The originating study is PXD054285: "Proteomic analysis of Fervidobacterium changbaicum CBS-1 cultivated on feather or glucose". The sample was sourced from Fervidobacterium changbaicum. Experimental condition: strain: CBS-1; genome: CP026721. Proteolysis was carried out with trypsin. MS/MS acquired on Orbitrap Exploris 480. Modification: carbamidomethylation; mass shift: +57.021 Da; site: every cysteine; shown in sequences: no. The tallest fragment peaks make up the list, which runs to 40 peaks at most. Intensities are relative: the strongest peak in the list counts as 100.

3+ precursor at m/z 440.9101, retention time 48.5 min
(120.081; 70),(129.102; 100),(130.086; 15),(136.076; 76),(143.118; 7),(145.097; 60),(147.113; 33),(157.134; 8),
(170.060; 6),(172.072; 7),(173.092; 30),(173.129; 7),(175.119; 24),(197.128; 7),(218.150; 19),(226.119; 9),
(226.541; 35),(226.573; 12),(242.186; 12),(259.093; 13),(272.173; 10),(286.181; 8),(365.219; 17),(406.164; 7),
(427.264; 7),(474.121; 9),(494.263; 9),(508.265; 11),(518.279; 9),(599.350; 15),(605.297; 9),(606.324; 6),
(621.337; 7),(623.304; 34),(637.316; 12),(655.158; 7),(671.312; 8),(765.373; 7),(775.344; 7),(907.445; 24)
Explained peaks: 147.113 (y1 +K); 218.150 (y2 +A); 365.219 (y3 +F); 494.263 (y4 +E); 623.304 (y5 +E); 907.445 (y8 +NAV); 518.279 (y9^2 +K); 173.092 (b2 +TA); 286.181 (b3 +L); 599.350 (b6 +KNA); 129.102 (y1-H2O); 130.086 (y1-NH3); 605.297 (y5-H2O); 145.097 (a2); 242.186 (internal LK); 259.093 (internal EE); 406.164 (internal EEF); 427.264 (internal ALKN); 120.081 (immonium F)
ID: TALKNAVEEFAK
Assignment confidence: almost certain, 99%
Alternatives: none close
PTMs: none | Error: -0.0 ppm | Bond coverage: 9 of 11 | Source protein: Carbohydrate ABC transporter permease (CBS1_09110, A0AAE5XDI3) | Precursor neutral mass: 1319.708 Da | Order taken from the database: T1-A2, N5-A6